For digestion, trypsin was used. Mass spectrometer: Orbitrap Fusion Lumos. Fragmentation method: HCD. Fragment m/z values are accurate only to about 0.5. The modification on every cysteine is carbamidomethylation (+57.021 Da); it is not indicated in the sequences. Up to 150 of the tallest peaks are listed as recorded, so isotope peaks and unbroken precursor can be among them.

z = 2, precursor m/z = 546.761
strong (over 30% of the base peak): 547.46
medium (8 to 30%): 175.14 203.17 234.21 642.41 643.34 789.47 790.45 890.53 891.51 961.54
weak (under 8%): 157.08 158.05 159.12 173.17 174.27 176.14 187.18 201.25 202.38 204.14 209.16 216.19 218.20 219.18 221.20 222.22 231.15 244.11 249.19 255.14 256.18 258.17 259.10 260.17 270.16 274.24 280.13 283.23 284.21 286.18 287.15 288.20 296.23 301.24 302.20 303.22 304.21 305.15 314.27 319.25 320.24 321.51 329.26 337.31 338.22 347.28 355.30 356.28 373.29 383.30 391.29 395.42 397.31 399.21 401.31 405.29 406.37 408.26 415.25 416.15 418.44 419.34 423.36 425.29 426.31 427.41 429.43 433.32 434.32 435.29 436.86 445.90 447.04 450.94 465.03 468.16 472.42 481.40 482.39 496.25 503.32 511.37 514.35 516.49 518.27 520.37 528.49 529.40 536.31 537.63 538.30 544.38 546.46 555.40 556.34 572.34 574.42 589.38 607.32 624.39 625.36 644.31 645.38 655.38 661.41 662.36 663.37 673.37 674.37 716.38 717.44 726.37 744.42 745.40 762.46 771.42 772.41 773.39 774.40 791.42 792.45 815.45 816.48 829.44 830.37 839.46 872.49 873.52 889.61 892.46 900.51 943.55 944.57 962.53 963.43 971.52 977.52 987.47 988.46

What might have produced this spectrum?
MATFSEAHAK - 0.99

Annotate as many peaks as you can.
  175.14 a2
  201.25 y2-NH3
  203.17 b2
  218.20 y2
  286.18 b3-H2O
  304.21 b3
  337.31 y3-H2O
  355.30 y3
  356.28 y3 13C
  395.42 y7++
  426.31 y4
  427.41 y4 13C
  433.32 b4-H2O
  436.86 y8-H2O++
  445.90 y8++
  472.42 y9-H2O++
  481.40 y9++
  520.37 b5-H2O
  555.40 y5
  556.34 y5 13C
  624.39 y6-H2O
  642.41 y6
  643.34 y6 13C
  771.42 y7-H2O
  789.47 y7
  790.45 y7 13C
  872.49 y8-H2O
  873.52 y8-H2O 13C
  890.53 y8
  891.51 y8 13C
  943.55 y9-H2O
  944.57 y9-H2O 13C
  961.54 y9
  962.53 y9 13C

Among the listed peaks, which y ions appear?
y2, y3, y4, y5, y6, y7, y8 and y9.